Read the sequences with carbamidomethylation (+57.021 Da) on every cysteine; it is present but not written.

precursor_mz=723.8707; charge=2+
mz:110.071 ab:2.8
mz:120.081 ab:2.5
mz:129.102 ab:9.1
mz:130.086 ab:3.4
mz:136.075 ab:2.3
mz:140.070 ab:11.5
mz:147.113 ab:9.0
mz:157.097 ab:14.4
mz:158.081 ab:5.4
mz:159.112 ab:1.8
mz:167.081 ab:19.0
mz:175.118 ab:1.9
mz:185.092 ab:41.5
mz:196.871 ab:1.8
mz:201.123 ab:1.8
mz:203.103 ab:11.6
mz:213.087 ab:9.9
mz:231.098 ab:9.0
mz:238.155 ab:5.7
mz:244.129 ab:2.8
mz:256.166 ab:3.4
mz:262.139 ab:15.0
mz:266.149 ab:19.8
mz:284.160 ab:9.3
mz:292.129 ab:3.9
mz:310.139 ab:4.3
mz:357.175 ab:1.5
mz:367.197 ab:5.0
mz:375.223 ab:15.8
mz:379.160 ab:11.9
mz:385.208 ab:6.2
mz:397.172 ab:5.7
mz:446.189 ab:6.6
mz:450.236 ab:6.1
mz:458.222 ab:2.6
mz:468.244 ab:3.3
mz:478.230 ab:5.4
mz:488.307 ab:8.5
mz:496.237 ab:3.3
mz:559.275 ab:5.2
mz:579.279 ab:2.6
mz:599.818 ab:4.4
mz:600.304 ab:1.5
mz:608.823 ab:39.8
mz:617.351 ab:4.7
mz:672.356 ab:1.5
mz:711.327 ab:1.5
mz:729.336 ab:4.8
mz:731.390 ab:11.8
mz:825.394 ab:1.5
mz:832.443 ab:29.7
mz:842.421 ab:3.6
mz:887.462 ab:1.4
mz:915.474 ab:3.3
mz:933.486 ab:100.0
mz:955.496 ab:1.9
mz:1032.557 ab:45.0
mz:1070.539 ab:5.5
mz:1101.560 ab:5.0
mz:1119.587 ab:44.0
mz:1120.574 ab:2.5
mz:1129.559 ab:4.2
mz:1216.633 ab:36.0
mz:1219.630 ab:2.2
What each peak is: 147.113 -> y1, 262.139 -> y2, 375.223 -> y3, 488.307 -> y4, 617.351 -> y5, 731.390 -> y6, 832.443 -> y7, 933.486 -> y8, 1032.557 -> y9, 1119.587 -> y10, 1216.633 -> y11, 608.823 -> y11++, 231.098 -> b2, 129.102 -> y1-H2O, 130.086 -> y1-NH3, 244.129 -> y2-H2O, 915.474 -> y8-H2O, 599.818 -> y11-H2O++, 600.304 -> y11-NH3++, 213.087 -> b2-H2O, 310.139 -> b3-H2O, 397.172 -> b4-H2O, 496.237 -> b5-H2O, 203.103 -> a2, 157.097 -> internal PS-CO, 167.081 -> internal PS-H2O, 185.092 -> internal PS, 201.123 -> internal VT, 266.149 -> internal PSV-H2O, 284.160 -> internal PSV, 357.175 -> internal NEI, 385.208 -> internal TPSV, 446.189 -> internal TTNE, 458.222 -> internal TNEI
Ranked matches:
1) ETPSVTTNEILDK (99%)
PTMs: none | Elemental formula: C61H103N15O25 | Calculated mass: 1445.7250 Da | Bonds covered: 11 of 12 | Protein: DNA-directed RNA polymerase III subunit RPC3 (SMACR_07798, A0A8S8ZNQ8) | Position in protein: 332-344 | Observed mass: 1445.727 Da | Residues the ladder does not order: E1-T2

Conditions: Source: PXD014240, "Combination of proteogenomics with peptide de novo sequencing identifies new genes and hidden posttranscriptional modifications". Sample source (organism): Sordaria macrospora. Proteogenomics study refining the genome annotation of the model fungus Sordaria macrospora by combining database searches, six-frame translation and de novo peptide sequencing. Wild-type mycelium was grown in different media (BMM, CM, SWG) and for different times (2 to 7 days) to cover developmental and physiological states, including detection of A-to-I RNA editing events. Recorded for this sample: strain: R19027 (wild type); genotype: wild type; genome: PRJNA391581; material: mycelium; time: 7 days; medium: BMM liquid medium; method: trypsin digestion, pH 8. Proteolysis: trypsin.